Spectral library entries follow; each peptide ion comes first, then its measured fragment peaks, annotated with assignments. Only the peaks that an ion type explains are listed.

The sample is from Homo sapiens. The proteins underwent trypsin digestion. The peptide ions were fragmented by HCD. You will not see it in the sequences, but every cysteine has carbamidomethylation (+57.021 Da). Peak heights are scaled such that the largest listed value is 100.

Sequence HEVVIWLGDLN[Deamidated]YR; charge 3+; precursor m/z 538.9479
-----
(110.07, 11) "Imm-H",
(159.09, 57) "Imm-W",
(175.12, 10) "y1",
(267.11, 15) "b2",
(338.18, 66) "y2",
(348.16, 7) "b3-H2O",
(366.18, 13) "b3",
(453.21, 8) "y3",
(465.25, 36) "b4",
(550.33, 8) "a5",
(566.29, 18) "y4",
(578.33, 62) "b5",
(681.32, 13) "y5",
(736.41, 7) "a6",
(738.34, 100) "y6",
(764.41, 33) "b6"
-----
Est. probability: 99%

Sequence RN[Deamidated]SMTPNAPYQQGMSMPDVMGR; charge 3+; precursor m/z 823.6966
-----
(175.12, 9) "y1",
(232.14, 8) "y2",
(272.13, 8) "b2",
(337.67, 16) "y6(2+)",
(389.18, 18) "internal PYQ",
(517.24, 10) "internal PYQQ",
(591.26, 33) "b5",
(595.76, 11) "y11-H2O(2+)",
(674.33, 100) "y6",
(723.83, 17) "b13(2+)",
(798.85, 10) "y14(2+)",
(799.35, 11) "y14(2+) 13C",
(805.38, 11) "y7",
(845.39, 12) "a8",
(873.39, 100) "b8",
(874.38, 39) "y8-H2O",
(892.40, 41) "y8",
(1023.45, 12) "y9",
(1080.46, 86) "y10",
(1133.49, 12) "b10",
(1208.52, 16) "y11"
-----
Est. probability: 98%